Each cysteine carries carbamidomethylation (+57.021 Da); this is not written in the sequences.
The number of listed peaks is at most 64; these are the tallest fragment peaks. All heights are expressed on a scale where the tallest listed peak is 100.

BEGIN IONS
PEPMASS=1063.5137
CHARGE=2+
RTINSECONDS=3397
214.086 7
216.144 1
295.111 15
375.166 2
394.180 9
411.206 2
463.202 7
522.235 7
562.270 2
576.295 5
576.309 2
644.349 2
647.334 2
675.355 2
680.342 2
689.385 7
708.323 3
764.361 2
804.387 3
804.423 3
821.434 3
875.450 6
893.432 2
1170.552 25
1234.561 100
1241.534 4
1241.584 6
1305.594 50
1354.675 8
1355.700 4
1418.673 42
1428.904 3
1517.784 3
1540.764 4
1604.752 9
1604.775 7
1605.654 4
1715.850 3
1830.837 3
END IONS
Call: FM[Oxidation]VQSVLAPM[Oxidation]DADLSDLNK - high
Calculated monoisotopic mass: 2125.0071 Da
Precursor mass error: +2.7 ppm
Matched intensity: 69%
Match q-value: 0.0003
Precursor neutral mass: 2125.013 Da
Fragment assignments:
1234.561,y11
1305.594,y12
1418.673,y13
295.111,b2
394.180,b3
1604.775,y15
522.235,b4
689.385,y6
875.450,y8
576.295,y5
1715.850,y16-NH3
804.387,b7-NH3
821.434,b7
804.423,y7

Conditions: The sample under study is from Drosophila melanogaster. Sample details: strain: S2 cells; material: nuclear extract; extract: immunoprecipitation eluate. Peptides were produced with trypsin as the protease. Recorded on Orbitrap Fusion Lumos.